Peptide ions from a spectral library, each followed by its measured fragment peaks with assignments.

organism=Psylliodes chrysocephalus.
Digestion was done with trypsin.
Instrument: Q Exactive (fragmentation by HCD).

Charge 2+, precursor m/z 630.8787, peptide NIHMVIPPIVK
110.072	264	imm(H)
120.081	240	?
129.102	228	y(1)-H2O
136.076	466	?
141.102	519	?
147.113	251	y(1)
169.097	482	?
175.119	236	?
181.097	403	?
183.149	121	?
187.144	383	?
199.181	108	?
200.139	215	a(2)
215.139	162	?
217.134	699	?
245.129	490	?
246.181	180	y(2)
269.106	115	?
298.212	104	?
324.101	239	?
347.182	131	b(3)-H2O
365.192	281	b(3)
403.223	185	b(7)++
496.232	124	b(4)
517.315	380	y(9)++
533.304	307	?
546.777	999	?
553.371	456	y(5)
582.296	134	?
595.303	168	b(5)
633.321	116	?
662.347	416	?
708.386	185	b(6)
765.523	139	y(7)
789.411	274	?
848.426	812	?
896.564	155	y(8)
936.478	411	?
995.492	345	?
1092.548	528	?
Match probability: 99%

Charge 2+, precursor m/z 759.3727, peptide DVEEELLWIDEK
110.072	132	?
120.081	153	?
129.102	136	y(1)-H2O
136.076	97	?
147.113	136	y(1)
159.091	109	imm(W)
187.108	999	a(2)
199.180	196	int LL-CO
200.139	199	?
215.103	451	b(2)
215.138	61	int EL-CO
227.175	131	int LL
228.134	122	?
241.082	143	int EE-H2O
243.134	95	int EL
258.144	107	y(2)-H2O
259.092	202	int EE
272.173	117	?
276.155	203	y(2)
300.170	63	int LW
344.145	183	b(3)
356.193	70	?
370.124	112	int EEE-H2O
372.177	99	int EEL
388.134	111	int EEE
391.182	333	y(3)
473.186	88	b(4)
483.207	80	?
485.261	62	int EELL
504.265	270	y(4)
602.230	112	b(5)
690.346	499	y(5)
715.310	80	b(6)
803.431	300	y(6)
916.516	195	y(7)
945.550	59	?
1045.554	162	y(8)
1161.629	122	?
1174.598	163	y(9)
1303.643	168	y(10)
Match probability: 99%

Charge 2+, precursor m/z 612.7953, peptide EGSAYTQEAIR
86.097	124	imm(L/I)
110.072	73	?
129.103	88	?
136.076	390	imm(Y)
159.077	109	a(2)
169.062	68	b(2)-H2O
175.119	291	y(1)
187.072	102	b(2)
189.087	99	?
207.113	34	?
217.082	118	?
228.097	73	?
256.093	266	b(3)-H2O
274.102	134	b(3)
281.124	149	?
288.203	110	y(2)
299.136	226	?
309.120	139	?
327.130	377	b(4)-H2O
345.140	41	b(4)
359.240	162	y(3)
431.726	85	y(7)-H2O++
440.732	35	y(7)++
462.196	71	?
467.245	38	y(8)-H2O++
480.212	43	?
488.283	257	y(4)
490.196	44	b(5)-H2O
599.316	35	y(5)-NH3
616.340	353	y(5)
704.376	66	?
705.367	86	?
717.389	999	y(6)
862.436	41	y(7)-H2O
863.429	39	y(7)-NH3
880.451	652	y(7)
906.481	43	?
951.485	169	y(8)
1007.533	72	?
1038.528	99	y(9)
Match probability: 99%

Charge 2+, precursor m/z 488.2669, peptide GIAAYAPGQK
70.066	85	imm(P)
84.081	145	imm(K-NH3)
86.060	152	?
86.097	289	imm(L/I)
88.040	75	?
114.055	388	?
115.086	81	int AA-CO
120.081	237	?
129.102	314	y(1)-H2O
130.086	122	y(1)-NH3
136.075	113	imm(Y)
143.081	89	int AA
143.118	999	a(2)
147.113	299	y(1)
171.113	636	b(2)
197.128	73	?
201.123	89	?
229.082	79	?
230.077	113	?
242.150	412	b(3)
244.165	346	?
262.118	90	?
275.207	83	?
306.145	67	int AAY
313.185	63	b(4)
373.224	131	?
374.199	180	?
429.245	632	y(4)
431.724	154	?
479.248	71	?
479.734	100	?
500.283	203	y(5)
519.329	214	?
633.365	87	?
663.346	240	y(6)
715.405	63	?
734.381	143	y(7)
747.403	74	?
805.419	208	y(8)
862.433	90	?
Match probability: 99%

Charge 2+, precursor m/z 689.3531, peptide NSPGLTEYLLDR
110.072	135	?
120.081	98	?
129.103	92	?
136.076	80	imm(Y)
147.113	73	?
155.081	263	int PG
157.061	96	?
173.129	65	?
174.087	224	a(2)
175.119	188	y(1)
201.123	113	?
202.082	142	b(2)
217.137	128	?
244.093	75	?
245.132	72	?
262.150	77	?
268.166	170	int PGL
328.169	68	?
346.179	79	?
403.232	79	y(3)
516.315	91	y(4)
532.757	64	?
579.811	114	y(10)-H2O++
588.817	999	y(10)++
632.337	61	y(11)++
679.379	153	y(5)
680.359	70	?
761.381	90	?
762.379	93	?
808.421	147	y(6)
818.400	194	?
819.405	207	?
853.389	64	?
909.467	415	y(7)
931.487	88	?
932.485	143	?
1022.550	107	y(8)
1079.573	259	y(9)
1132.605	69	?
1176.624	299	y(10)
Match probability: 99%

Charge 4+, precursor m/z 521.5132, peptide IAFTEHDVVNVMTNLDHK
147.113	69	y(1)
155.118	90	?
157.134	130	a(2)
183.113	113	?
185.129	106	b(2)
200.139	999	?
214.119	45	?
228.134	286	?
249.159	45	?
251.103	130	?
266.161	48	y(2)-H2O
284.171	154	y(2)
381.215	47	?
382.214	50	?
399.200	51	y(3)
469.255	41	?
504.257	40	?
512.279	38	y(4)
581.277	40	?
609.334	40	?
626.326	65	y(5)
665.363	68	?
666.363	183	?
667.368	194	?
727.373	253	y(6)
729.324	44	?
763.476	58	?
764.457	38	?
765.442	41	?
800.359	47	?
812.432	85	?
813.433	394	?
814.436	828	?
828.384	40	?
858.410	137	y(7)
899.428	47	?
937.506	95	?
942.434	81	?
1013.468	102	?
1126.539	37	b(10)
Match probability: 99%